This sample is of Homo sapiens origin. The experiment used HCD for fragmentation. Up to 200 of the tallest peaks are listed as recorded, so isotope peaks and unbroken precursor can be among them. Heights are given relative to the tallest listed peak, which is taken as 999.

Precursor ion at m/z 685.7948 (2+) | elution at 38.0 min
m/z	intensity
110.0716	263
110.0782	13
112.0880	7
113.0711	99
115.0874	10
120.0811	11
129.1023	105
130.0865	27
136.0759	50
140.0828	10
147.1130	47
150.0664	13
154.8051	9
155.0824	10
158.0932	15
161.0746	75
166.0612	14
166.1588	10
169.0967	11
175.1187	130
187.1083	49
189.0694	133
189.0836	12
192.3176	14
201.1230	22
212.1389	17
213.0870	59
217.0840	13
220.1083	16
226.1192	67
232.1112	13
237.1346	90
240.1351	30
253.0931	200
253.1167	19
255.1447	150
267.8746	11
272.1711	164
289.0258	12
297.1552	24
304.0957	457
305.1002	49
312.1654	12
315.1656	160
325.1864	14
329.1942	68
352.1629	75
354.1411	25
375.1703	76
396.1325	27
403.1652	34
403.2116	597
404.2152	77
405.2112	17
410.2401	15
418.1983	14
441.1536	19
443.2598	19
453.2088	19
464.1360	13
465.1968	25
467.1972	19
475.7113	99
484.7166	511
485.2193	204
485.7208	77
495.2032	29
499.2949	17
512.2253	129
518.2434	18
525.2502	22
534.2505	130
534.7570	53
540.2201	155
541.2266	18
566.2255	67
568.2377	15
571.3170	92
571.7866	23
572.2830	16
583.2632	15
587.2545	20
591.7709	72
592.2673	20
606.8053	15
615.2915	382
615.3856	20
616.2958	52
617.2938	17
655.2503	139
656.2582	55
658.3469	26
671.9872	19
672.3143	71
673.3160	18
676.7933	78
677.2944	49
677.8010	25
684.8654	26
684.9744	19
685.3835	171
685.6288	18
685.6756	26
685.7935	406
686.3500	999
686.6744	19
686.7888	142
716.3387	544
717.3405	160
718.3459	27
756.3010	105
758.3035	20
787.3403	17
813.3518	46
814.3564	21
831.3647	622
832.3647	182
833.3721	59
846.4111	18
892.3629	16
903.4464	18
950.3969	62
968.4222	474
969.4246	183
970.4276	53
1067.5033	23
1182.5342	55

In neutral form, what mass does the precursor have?
From (m/z − 1.00728) × 2 we get 1369.575 Da.

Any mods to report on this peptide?
No modifications to list.

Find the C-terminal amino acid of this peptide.
It is arginine (R).

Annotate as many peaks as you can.
y7 = 831.3647 | y3 = 403.2116 | y6 = 716.3387 | y8++ = 484.7166 | y8 = 968.4222 | b3 = 304.0957 | p++ = 685.7935 | y5 = 615.2915 | immonium H = 110.0716 | y8++ isotope = 485.2193 | int. HD = 253.0931 | y8 isotope = 969.4246 | y7 isotope = 832.3647 | y2 = 272.1711 | y6 isotope = 717.3405 | b5 = 540.2201 | y2-NH3 = 255.1447 | b6 = 655.2503 | b2 = 189.0694 | y1 = 175.1187 | y9++ = 534.2505 | a5 = 512.2253 | b7 = 756.3010 | y8-H2O++ = 475.7113 | int. VH = 237.1346 | p-H2O++ = 676.7933 | y3 isotope = 404.2152 | y8++ 2nd isotope = 485.7208 | a4 = 375.1703 | a2 = 161.0746 | int. DVH = 352.1629 | y10++ = 591.7709 | int. PD = 213.0870 | y7 2nd isotope = 833.3721 | b6 isotope = 656.2582 | y10 = 1182.5342 | y9++ isotope = 534.7570 | y8 2nd isotope = 970.4276 | y5 isotope = 616.2958 | p-H2O++ isotope = 677.2944 | b3 isotope = 305.1002 | y7-H2O = 813.3518 | b4 = 403.1652 | y6 2nd isotope = 718.3459 | int. HDT = 354.1411 | p-H2O++ 2nd isotope = 677.8010 | y9 = 1067.5033 | y9-H2O++ = 525.2502 | y7-H2O isotope = 814.3564 | y10++ isotope = 592.2673 | int. VHDT = 453.2088 | y4 = 518.2434 | b5 isotope = 541.2266 | y5 2nd isotope = 617.2938 | y1-NH3 = 158.0932 | int. DT = 217.0840 | immonium R-NH3 = 112.0880

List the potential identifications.
GMDVHDTPDMPR (99%)

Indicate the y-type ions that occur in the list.
y1, y2, y3, y4, y5, y6, y7, y8, y9 and y10.

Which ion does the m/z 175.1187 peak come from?
The peak at m/z 175.1187 is y1: the last residue (R), charge 1+.

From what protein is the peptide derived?
Xaa-Pro aminopeptidase 3 (XPNPEP3, Q9NQH7), residues 427 to 438.